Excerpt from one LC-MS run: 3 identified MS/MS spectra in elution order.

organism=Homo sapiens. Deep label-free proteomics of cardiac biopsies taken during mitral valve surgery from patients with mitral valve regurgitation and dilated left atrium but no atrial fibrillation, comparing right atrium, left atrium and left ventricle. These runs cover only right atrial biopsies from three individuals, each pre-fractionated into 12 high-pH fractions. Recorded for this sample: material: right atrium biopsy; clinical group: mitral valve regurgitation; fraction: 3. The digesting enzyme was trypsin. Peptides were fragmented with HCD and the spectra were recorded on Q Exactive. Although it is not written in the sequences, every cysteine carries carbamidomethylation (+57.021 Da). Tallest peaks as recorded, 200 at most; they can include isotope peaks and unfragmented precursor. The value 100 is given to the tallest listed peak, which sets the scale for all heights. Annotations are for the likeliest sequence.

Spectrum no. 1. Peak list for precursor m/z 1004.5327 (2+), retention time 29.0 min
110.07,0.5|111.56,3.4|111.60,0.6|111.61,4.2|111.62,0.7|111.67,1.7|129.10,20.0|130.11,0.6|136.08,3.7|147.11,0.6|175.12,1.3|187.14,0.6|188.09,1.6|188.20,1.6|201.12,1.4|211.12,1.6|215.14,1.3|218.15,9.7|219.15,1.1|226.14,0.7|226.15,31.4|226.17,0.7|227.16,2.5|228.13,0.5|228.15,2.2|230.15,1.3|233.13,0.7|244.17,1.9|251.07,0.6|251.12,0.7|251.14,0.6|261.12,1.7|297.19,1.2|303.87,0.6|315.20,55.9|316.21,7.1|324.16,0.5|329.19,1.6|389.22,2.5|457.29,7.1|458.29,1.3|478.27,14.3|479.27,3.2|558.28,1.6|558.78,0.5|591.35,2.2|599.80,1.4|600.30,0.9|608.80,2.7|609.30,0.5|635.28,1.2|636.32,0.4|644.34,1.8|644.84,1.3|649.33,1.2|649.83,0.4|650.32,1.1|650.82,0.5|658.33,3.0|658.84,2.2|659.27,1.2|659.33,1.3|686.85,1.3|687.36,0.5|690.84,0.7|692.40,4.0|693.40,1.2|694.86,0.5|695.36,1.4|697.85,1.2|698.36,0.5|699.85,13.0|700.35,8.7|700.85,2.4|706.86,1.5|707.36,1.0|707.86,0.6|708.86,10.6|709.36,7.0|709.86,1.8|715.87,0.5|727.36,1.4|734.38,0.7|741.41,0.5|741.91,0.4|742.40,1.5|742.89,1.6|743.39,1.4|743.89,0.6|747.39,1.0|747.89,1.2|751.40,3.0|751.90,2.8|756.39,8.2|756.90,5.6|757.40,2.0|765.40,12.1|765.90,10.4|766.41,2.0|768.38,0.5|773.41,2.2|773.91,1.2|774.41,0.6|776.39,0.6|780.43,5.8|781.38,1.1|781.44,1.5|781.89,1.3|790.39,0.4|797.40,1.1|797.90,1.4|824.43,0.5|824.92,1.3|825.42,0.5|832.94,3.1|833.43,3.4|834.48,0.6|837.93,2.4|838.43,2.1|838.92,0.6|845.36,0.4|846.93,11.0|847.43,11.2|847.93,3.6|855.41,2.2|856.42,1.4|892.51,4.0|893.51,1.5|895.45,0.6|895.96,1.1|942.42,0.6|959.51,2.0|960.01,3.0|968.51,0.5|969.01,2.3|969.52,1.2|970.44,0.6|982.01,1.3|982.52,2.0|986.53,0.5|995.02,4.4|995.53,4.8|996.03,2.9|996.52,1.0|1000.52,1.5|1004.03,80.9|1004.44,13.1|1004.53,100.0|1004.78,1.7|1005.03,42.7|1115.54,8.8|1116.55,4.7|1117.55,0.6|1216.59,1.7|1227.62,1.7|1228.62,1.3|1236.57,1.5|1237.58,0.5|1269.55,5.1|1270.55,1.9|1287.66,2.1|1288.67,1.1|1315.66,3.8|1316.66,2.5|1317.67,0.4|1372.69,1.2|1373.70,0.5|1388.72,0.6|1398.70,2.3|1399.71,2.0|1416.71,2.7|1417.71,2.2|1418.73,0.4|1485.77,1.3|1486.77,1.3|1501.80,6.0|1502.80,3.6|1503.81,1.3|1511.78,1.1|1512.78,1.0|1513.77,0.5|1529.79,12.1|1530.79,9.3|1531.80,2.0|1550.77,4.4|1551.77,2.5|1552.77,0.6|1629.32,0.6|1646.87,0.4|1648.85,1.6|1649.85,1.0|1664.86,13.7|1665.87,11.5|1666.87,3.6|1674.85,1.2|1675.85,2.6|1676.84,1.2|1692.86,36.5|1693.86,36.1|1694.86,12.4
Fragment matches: y2 at 218.15, y3 at 315.20, y4 at 478.27, y5 at 591.35, y6 at 692.40, y8 at 892.51, y11 at 1227.62, y14 at 1550.77, y17++ at 968.51, b2 at 228.15, b3 at 329.19, b4 at 457.29, b7 at 780.43, b9 at 1000.52, b10 at 1115.54, b10++ at 558.28, b11 at 1216.59, b11++ at 608.80, b12 at 1315.66, b12++ at 658.33, b13 at 1416.71, b13++ at 708.86, b14 at 1529.79, b14++ at 765.40, b15 at 1692.86, b15++ at 846.93, b16++ at 895.45, b17++ at 959.51, y2-NH3 at 201.12, y3-H2O at 297.19, b2-NH3 at 211.12, b11-H2O++ at 599.80, b12-H2O++ at 649.33, b13-H2O at 1398.70, b13-H2O++ at 699.85, b14-H2O at 1511.78, b14-H2O++ at 756.39, b15-H2O at 1674.85, b15-H2O++ at 837.93, a13 at 1388.72, a14 at 1501.80, a15 at 1664.86, precursor-H2O++ at 995.02, precursor++ at 1004.03, int TL-CO at 187.14, int TL at 215.14, int KP at 226.15, int TK at 230.15, int YP-CO at 233.13, int YP at 261.12, int PPE at 324.16, int YPK at 389.22, int PPEGYD at 659.27, immonium Y at 136.08, y2 isotope at 219.15, int KP isotope at 227.16, y3 isotope at 316.21, b4 isotope at 458.29, y4 isotope at 479.27, b10++ isotope at 558.78, b11-H2O++ isotope at 600.30, b11++ isotope at 609.30, b12-H2O++ isotope at 649.83, b12++ isotope at 658.84, y6 isotope at 693.40, b13-H2O++ isotope at 700.35, b13-H2O++ 2nd isotope at 700.85, b13++ isotope at 709.36, b13++ 2nd isotope at 709.86, b14-H2O++ isotope at 756.90, b14-H2O++ 2nd isotope at 757.40, b14++ isotope at 765.90, b14++ 2nd isotope at 766.41, b7 isotope at 781.44, b15-H2O++ isotope at 838.43, b15-H2O++ 2nd isotope at 838.92, b15++ isotope at 847.43, b15++ 2nd isotope at 847.93, y8 isotope at 893.51, b16++ isotope at 895.96, b17++ isotope at 960.01, y17++ isotope at 969.01, y17++ 2nd isotope at 969.52, precursor-H2O++ isotope at 995.53, precursor-H2O++ 2nd isotope at 996.03, precursor++ isotope at 1004.53, precursor++ 2nd isotope at 1005.03, b10 isotope at 1116.55, b10 2nd isotope at 1117.55, y11 isotope at 1228.62, b12 isotope at 1316.66, b12 2nd isotope at 1317.67, b13-H2O isotope at 1399.71, b13 isotope at 1417.71, a14 isotope at 1502.80, a14 2nd isotope at 1503.81, b14-H2O isotope at 1512.78, b14 isotope at 1530.79, b14 2nd isotope at 1531.80, y14 isotope at 1551.77, y14 2nd isotope at 1552.77, a15 isotope at 1665.87, a15 2nd isotope at 1666.87, b15-H2O isotope at 1675.85, b15 isotope at 1693.86, b15 2nd isotope at 1694.86
Best hit: ARTKPPEGYDTVTLYPKA picked at isotope +1
Conf.: secure

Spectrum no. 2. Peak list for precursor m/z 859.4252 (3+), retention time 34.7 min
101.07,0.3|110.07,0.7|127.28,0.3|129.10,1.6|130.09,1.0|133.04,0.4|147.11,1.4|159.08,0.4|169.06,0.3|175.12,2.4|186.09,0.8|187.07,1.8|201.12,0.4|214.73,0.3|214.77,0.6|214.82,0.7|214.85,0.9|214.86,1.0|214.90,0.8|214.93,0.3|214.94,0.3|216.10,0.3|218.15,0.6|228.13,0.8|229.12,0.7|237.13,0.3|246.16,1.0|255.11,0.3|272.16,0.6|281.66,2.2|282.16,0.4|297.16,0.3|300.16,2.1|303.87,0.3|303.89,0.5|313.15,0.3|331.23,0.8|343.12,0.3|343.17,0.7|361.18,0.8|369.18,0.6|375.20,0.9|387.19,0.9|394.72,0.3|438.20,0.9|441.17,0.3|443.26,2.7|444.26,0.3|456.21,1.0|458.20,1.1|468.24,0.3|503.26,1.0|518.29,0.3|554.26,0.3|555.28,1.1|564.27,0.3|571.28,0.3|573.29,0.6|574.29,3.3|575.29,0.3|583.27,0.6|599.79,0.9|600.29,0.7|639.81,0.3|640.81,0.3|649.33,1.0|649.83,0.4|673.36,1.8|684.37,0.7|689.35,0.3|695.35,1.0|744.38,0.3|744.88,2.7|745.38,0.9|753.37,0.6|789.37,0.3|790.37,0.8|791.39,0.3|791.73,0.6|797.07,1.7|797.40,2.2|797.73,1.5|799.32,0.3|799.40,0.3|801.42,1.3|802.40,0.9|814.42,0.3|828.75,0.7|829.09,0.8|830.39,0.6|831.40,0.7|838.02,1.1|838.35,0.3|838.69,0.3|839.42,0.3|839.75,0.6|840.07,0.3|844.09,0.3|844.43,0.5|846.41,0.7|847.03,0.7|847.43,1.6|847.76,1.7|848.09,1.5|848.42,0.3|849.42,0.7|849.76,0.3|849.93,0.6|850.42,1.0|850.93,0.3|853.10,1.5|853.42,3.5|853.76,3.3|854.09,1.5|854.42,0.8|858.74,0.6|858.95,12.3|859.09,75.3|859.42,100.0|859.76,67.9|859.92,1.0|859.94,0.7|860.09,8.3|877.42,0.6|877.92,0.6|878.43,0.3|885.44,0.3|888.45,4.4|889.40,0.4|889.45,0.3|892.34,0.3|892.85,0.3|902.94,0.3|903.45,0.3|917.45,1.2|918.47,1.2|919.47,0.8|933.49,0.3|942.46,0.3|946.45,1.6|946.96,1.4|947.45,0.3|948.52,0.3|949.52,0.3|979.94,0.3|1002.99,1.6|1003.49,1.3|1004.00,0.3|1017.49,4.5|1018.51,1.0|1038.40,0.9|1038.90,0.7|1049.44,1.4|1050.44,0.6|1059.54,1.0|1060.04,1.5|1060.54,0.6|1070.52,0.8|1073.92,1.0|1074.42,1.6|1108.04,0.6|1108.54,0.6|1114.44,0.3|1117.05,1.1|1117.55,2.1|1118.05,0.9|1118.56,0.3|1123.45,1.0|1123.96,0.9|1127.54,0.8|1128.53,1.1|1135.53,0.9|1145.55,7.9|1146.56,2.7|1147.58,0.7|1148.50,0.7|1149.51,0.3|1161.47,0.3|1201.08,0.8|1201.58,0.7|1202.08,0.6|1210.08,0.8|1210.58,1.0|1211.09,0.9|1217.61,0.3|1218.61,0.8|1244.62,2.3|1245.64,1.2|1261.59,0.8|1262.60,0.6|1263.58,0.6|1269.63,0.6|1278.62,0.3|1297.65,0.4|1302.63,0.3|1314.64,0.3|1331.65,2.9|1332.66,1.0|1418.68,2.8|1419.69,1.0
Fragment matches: y1 at 175.12, y5++ at 281.66, y10++ at 583.27, y11 at 1278.62, y11++ at 639.81, y12++ at 689.35, y13++ at 753.37, y16++ at 902.94, y17++ at 946.45, y18++ at 1002.99, y19++ at 1059.54, y20++ at 1117.05, y21+++ at 797.07, b2 at 187.07, b3 at 343.17, b4 at 458.20, b5 at 571.28, b6 at 684.37, b8 at 885.44, b9 at 942.46, b10 at 1070.52, b11++ at 599.79, b12 at 1297.65, b12++ at 649.33, b22++ at 1201.08, y9-NH3 at 1049.44, y10-NH3 at 1148.50, y11-NH3 at 1261.59, y20-H2O++ at 1108.04, b2-H2O at 169.06, b4-NH3 at 441.17, b5-NH3 at 554.26, b12-NH3++ at 640.81, a2 at 159.08, precursor+++ at 859.09, immonium Q at 101.07, immonium C(cam) at 133.04, y5++ isotope at 282.16, b11++ isotope at 600.29, b12++ isotope at 649.83, y21+++ isotope at 797.40, y21+++ 2nd isotope at 797.73, precursor+++ isotope at 859.42, precursor+++ 2nd isotope at 859.76, precursor+++ 3rd isotope at 860.09, y17++ isotope at 946.96, y17++ 2nd isotope at 947.45, y18++ isotope at 1003.49, y18++ 2nd isotope at 1004.00, y9-NH3 isotope at 1050.44, y19++ isotope at 1060.04, y19++ 2nd isotope at 1060.54, y20-H2O++ isotope at 1108.54, y20++ isotope at 1117.55, y20++ 2nd isotope at 1118.05, y20++ 3rd isotope at 1118.56, y10-NH3 isotope at 1149.51, b22++ isotope at 1201.58, b22++ 2nd isotope at 1202.08, y11-NH3 isotope at 1262.60
Best hit: GERDILSNGQQVLVCSQEGSSRR picked at isotope +1
Conf.: secure

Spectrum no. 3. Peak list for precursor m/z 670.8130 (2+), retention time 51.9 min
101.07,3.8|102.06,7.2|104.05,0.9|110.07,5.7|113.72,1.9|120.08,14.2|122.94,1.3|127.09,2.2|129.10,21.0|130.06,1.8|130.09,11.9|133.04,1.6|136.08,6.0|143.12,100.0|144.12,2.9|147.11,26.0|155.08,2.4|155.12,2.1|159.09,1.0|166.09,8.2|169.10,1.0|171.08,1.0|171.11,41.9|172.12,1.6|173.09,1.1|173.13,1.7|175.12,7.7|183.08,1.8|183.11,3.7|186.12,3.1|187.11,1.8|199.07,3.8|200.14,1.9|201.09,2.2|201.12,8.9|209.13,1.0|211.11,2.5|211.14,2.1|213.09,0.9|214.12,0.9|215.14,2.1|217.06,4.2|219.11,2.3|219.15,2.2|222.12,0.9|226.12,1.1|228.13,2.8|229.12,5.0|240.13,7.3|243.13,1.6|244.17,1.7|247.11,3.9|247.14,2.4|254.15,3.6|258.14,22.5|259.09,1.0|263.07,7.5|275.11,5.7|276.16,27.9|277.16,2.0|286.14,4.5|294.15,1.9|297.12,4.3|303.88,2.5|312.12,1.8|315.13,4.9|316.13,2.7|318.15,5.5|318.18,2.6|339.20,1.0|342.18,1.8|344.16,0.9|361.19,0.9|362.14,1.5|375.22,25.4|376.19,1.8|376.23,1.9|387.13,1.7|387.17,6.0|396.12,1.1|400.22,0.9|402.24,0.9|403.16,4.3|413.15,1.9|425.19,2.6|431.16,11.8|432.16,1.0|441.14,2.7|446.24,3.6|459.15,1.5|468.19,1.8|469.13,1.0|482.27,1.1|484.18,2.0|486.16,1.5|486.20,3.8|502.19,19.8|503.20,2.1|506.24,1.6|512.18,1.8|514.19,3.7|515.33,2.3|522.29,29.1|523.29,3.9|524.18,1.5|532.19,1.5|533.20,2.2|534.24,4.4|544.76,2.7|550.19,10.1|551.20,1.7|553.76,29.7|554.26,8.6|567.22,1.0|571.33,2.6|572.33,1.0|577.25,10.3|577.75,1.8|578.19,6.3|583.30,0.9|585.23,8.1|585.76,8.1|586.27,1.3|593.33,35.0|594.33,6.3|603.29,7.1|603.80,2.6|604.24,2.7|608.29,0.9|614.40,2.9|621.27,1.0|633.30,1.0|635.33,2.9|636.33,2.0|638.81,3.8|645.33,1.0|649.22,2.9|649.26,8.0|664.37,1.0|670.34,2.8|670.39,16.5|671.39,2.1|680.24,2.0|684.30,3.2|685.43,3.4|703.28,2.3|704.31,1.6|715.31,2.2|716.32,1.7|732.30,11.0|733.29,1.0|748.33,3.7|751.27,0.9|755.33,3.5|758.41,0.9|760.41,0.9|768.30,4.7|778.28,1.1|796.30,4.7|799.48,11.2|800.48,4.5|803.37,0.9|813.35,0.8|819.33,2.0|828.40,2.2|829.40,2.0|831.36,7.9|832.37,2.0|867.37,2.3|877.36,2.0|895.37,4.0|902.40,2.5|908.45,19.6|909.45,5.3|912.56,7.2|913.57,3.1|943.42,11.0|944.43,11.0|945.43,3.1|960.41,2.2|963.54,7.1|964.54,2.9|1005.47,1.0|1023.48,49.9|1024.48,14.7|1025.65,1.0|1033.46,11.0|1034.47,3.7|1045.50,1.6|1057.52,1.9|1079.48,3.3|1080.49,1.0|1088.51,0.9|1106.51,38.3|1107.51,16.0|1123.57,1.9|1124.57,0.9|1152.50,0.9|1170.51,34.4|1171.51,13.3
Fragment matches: y1 at 147.11, y2 at 276.16, y3 at 375.22, y4 at 522.29, y5 at 593.33, y6 at 664.37, y8 at 908.45, y9 at 1023.48, y10 at 1170.51, y10++ at 585.76, b2 at 171.11, b3 at 318.15, b8 at 819.33, y1-H2O at 129.10, y1-NH3 at 130.09, y2-H2O at 258.14, y9-H2O at 1005.47, y10-CH4SO at 1106.51, y10-H2O at 1152.50, y10-CH4SO++ at 553.76, y10-NH3++ at 577.25, b3-CH4SO at 254.15, b5-H2O at 512.18, b7-CH4SO at 684.30, b8-CH4SO at 755.33, b9-CH4SO at 902.40, a2 at 143.12, precursor-CH4SO++ at 638.81, int VE-CO at 201.12, int VE-H2O at 211.11, int FA at 219.11, int FV-CO at 219.15, int VE at 229.12, int VM[+15.9949] at 247.11, int FV at 247.14, int M[+15.9949]D at 263.07, int D[-18.0106]FA at 316.13, int AFV at 318.18, int VM[+15.9949]D at 362.14, int FVE at 376.19, int D[-18.0106]FAA at 387.17, int DD[-18.0106]FA at 431.16, int VM[+15.9949]DD[-18.0106] at 459.15, immonium E at 102.06, immonium M at 104.05, immonium F at 120.08, a2 isotope at 144.12, b2 isotope at 172.12, y2 isotope at 277.16, y3 isotope at 376.23, int DD[-18.0106]FA isotope at 432.16, y4 isotope at 523.29, y10-CH4SO++ isotope at 554.26, y10-NH3++ isotope at 577.75, y5 isotope at 594.33, y8 isotope at 909.45, y9 isotope at 1024.48, y10-CH4SO isotope at 1107.51, y10 isotope at 1171.51
Best hit: AVM[+15.9949]DD[-18.0106]FAAFVEK
Conf.: probable